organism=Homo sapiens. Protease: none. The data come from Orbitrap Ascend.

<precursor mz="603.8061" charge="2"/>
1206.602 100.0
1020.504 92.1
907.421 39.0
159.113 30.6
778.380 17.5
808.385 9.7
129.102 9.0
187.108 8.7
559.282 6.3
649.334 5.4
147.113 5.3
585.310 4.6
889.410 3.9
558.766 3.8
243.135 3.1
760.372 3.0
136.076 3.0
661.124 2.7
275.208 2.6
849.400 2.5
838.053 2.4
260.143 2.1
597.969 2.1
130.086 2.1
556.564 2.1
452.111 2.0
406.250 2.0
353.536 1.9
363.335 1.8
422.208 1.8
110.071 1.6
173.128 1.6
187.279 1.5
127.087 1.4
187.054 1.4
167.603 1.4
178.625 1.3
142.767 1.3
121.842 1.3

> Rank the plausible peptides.
- SVIEENEMKK, 0.99

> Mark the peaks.
y1 (147.113) | y2 (275.208) | y3 (406.250) | y5 (649.334) | y6 (778.380) | y7 (907.421) | y8 (1020.504) | b2 (187.108) | y1-H2O (129.102) | y1-NH3 (130.086) | y6-H2O (760.372) | y7-H2O (889.410) | a2 (159.113) | prec (1206.602) | int(IE) (243.135) | int(MK) (260.143)

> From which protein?
Excitatory amino acid transporter 1 (SLC1A3, P43003), residues 512 to 521.

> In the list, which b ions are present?
b2.

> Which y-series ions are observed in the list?
y1, y2, y3, y5, y6, y7 and y8.